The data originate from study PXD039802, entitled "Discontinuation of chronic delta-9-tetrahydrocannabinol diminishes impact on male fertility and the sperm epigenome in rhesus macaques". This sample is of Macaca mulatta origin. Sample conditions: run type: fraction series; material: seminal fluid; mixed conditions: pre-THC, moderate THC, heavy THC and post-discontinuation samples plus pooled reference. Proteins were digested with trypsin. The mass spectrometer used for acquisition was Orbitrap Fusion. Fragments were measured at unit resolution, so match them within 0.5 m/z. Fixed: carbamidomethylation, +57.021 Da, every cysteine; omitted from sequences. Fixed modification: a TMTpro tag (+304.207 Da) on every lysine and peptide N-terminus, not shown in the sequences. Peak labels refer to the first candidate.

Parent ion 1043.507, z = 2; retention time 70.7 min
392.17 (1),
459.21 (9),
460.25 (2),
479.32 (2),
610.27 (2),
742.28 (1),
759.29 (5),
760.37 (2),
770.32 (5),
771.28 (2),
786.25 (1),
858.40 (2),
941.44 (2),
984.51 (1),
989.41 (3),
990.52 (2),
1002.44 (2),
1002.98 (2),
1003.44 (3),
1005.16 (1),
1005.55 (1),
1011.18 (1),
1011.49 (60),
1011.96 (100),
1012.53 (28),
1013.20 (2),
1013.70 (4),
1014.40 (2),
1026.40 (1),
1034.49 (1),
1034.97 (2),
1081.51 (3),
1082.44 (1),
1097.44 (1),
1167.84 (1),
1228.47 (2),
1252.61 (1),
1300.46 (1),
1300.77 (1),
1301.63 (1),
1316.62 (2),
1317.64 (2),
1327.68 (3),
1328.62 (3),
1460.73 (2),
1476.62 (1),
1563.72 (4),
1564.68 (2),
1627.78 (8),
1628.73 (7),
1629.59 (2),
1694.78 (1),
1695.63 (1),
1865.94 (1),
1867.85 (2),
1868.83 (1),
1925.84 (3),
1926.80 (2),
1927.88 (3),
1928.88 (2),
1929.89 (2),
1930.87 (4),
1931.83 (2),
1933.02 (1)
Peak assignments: y4 at 459.21, y7 at 759.29, y8 at 858.40, y12 at 1316.62, b4 at 770.32, b7 at 1081.51, b8 at 1228.47, b9 at 1327.68, b12 at 1627.78, y4 M+1 at 460.25, y7 M+1 at 760.37, b4 M+1 at 771.28, b7 M+1 at 1082.44, b9 M+1 at 1328.62, b12 M+1 at 1628.73
Best hit: SSMCPTIM(ox)VGQDGQVR
Conf.: favoured
Other candidates: SSM(ox)CPTIMVGQDGQVR (outside chance)
Observed mass: 2084.999 Da